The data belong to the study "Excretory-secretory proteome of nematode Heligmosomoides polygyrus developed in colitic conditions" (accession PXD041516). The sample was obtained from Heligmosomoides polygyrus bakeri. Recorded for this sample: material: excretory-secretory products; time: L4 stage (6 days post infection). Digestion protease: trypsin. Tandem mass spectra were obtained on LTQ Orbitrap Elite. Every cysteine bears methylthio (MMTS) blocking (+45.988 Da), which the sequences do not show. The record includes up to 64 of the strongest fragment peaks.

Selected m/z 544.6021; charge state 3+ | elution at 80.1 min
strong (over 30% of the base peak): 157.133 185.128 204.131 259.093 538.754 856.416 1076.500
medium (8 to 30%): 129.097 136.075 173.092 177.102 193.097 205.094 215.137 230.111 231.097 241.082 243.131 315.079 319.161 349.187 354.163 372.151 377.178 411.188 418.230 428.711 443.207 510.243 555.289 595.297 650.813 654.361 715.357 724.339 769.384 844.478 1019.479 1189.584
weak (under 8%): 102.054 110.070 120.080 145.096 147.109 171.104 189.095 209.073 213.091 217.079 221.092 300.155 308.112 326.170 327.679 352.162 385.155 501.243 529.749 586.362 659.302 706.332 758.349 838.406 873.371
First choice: ALEELGYSDVHVDGK (0.99)
Bonds covered: 10 of 14 | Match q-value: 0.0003 | Species: Heligmosomoides polygyrus | Measured neutral mass: 1630.784 Da
Assigned peaks: 319.161 is y3; 418.230 is y4; 555.289 is y5; 654.361 is y6; 327.679 is y6++; 769.384 is y7; 856.416 is y8; 428.711 is y8++; 1019.479 is y9; 510.243 is y9++; 1076.500 is y10; 538.754 is y10++; 1189.584 is y11; 595.297 is y11++; 724.339 is y13++; 185.128 is b2; 838.406 is y8-H2O; 501.243 is y9-H2O++; 529.749 is y10-H2O++; 650.813 is y12-H2O++; 157.133 is a2; 193.097 is int GY-CO; 221.092 is int GY; 231.097 is int EE-CO; 241.082 is int EE-H2O; 259.093 is int EE; 300.155 is int ELG; 352.162 is int DVH; 102.054 is immonium E; 110.070 is immonium H; 136.075 is immonium Y